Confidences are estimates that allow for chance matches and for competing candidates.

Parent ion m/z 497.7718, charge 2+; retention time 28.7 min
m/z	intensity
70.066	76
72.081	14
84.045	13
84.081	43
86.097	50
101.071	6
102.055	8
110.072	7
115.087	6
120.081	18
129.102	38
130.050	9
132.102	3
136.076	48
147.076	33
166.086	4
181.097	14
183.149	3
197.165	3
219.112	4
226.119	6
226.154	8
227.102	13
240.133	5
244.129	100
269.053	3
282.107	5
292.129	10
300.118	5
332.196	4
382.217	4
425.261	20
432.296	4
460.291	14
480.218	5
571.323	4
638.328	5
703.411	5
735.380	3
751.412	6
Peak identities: [(147.076, "y1 +Q"), (244.129, "y2 +P"), (703.411, "y6"), (292.129, "b2 +YQ"), (638.328, "b5 +KFA"), (751.412, "b6 +L"), (130.050, "y1-NH3"), (226.119, "y2-H2O"), (227.102, "y2-NH3"), (219.112, "internal FA"), (332.196, "internal FAL"), (460.291, "internal KFAL"), (70.066, "immonium P"), (84.045, "immonium Q-NH3"), (84.081, "immonium K-NH3"), (86.097, "immonium L/I"), (101.071, "immonium Q"), (120.081, "immonium F"), (136.076, "immonium Y")]
Call: YQKFALPQ (probable)
PTMs: none | Theoretical neutral mass: 993.5284 Da | Bond coverage: 4 of 7 | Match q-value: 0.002 | Protein match: Alpha-S2-casein (CSN1S2, P02663) | Residues: 186-193 | Order not fixed by the main ion series: Y1-Q2, K3-A5

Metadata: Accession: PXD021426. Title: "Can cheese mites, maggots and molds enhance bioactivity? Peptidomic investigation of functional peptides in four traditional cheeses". Species listed for the study: Bos taurus and Ovis aries. Conditions of this sample: material: cheese; extract: water extract, Folch upper phase, C18 SPE peptides. Protein digestion was performed with trypsin. Instrument | Q Exactive.